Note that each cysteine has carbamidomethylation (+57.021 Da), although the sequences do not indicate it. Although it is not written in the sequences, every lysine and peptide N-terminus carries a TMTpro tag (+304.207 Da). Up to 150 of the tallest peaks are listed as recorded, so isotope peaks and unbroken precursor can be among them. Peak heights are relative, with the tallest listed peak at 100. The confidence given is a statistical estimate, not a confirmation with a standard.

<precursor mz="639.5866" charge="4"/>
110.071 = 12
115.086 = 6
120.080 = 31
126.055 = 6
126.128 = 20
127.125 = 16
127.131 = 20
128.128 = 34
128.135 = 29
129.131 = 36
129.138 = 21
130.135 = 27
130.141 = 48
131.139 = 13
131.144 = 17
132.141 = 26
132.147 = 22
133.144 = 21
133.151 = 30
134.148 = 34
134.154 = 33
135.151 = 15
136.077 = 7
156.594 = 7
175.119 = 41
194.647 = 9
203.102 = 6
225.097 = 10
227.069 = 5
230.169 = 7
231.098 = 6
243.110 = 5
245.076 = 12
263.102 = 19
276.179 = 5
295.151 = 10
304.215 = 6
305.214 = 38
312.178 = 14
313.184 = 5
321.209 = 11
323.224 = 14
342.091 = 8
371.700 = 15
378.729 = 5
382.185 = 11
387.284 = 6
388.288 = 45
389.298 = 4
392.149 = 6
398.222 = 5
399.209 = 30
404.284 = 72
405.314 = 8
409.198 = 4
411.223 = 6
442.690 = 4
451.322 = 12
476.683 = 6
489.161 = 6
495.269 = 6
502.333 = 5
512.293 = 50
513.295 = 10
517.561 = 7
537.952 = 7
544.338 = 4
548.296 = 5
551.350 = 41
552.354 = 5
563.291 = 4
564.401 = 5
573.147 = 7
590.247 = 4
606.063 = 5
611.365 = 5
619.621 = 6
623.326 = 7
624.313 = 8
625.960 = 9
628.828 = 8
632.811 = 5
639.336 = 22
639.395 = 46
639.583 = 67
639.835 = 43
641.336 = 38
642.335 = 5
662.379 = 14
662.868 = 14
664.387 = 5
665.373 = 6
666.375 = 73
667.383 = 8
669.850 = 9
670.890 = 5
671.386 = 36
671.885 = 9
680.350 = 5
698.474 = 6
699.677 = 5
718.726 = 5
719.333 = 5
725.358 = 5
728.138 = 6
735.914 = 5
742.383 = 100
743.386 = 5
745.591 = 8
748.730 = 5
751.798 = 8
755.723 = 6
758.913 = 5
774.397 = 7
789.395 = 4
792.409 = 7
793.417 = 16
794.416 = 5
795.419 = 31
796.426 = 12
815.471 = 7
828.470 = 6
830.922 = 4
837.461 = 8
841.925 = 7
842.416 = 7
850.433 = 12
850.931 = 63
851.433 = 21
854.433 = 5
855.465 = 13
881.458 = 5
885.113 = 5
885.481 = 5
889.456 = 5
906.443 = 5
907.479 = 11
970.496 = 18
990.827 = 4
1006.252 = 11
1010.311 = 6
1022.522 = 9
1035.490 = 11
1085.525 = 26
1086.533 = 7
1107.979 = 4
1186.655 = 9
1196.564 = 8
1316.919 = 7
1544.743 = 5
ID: VFDENKEDDLTELSHR, probability 99%
Mods: only the fixed ones; Elemental formula: C98[13C]14H177N25[15N]4O38; Mass error: +0.5 ppm; Matched intensity: 74%; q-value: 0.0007; Protein's organism: Homo sapiens; Precursor neutral mass: 2554.317 Da; Stretches of unproven order: N5-K6
Explained peaks: 175.12 [y1+ +R], 312.18 [y2+ +H], 156.59 [y2++], 399.21 [y3+ +S], 512.29 [y4+ +L], 641.34 [y5+ +E], 742.38 [y6+ +T], 371.70 [y6++], 855.47 [y7+ +L], 970.50 [y8+ +D], 1085.53 [y9+ +D], 404.28 [b1+ +V], 551.35 [b2+ +F], 666.38 [b3+ +D], 795.42 [b4+ +E], 671.39 [b6++ +NK], 735.91 [b7++ +E], 793.42 [b8++ +D], 850.93 [b9++ +D], 907.48 [b10++ +L], 1022.52 [b12++ +TE], 295.15 [y2-NH3+], 382.19 [y3-NH3+], 495.27 [y4-NH3+], 623.33 [y5-H2O+], 624.31 [y5-NH3+], 725.36 [y6-NH3+], 837.46 [y7-H2O+], 1196.56 [y10-H2O+], 662.38 [b6-H2O++], 662.87 [b6-NH3++], 841.93 [b9-H2O++], 842.42 [b9-NH3++], 639.58 [precursor++++], 203.10 [internal-TE-CO], 225.10 [internal-SH], 231.10 [internal-TE], 245.08 [internal-DE], 263.10 [internal-FD], 792.41 [internal-KEDD], 110.07 [imm(H)], 120.08 [imm(F)], 305.21 [cleaved tag], 126.13 [reporter], 127.13 [reporter], 127.13 [reporter], 128.13 [reporter], 128.14 [reporter], 129.13 [reporter], 129.14 [reporter], 130.14 [reporter], 130.14 [reporter], 131.14 [reporter], 131.14 [reporter], 132.14 [reporter], 132.15 [reporter], 133.14 [reporter], 133.15 [reporter], 134.15 [reporter], 134.15 [reporter], 135.15 [reporter], 313.18 [y2+ M+1], 513.30 [y4+ M+1], 552.35 [b2+ M+1], 639.84 [precursor++++ M+1], 642.34 [y5+ M+1], 667.38 [b3+ M+1], 671.89 [b6++ M+1], 743.39 [y6+ M+1], 796.43 [b4+ M+1], 851.43 [b9++ M+1], 1086.53 [y9+ M+1]

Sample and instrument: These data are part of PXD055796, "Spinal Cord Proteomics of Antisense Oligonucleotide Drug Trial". The sample under study is from Homo sapiens. Experimental condition: run type: fraction series; material: spinal cord tissue; extract: high-pH reversed-phase peptide fraction; fraction: 56. The protein sample was treated with trypsin for digestion. Recorded with HCD fragmentation (instrument: Orbitrap Astral).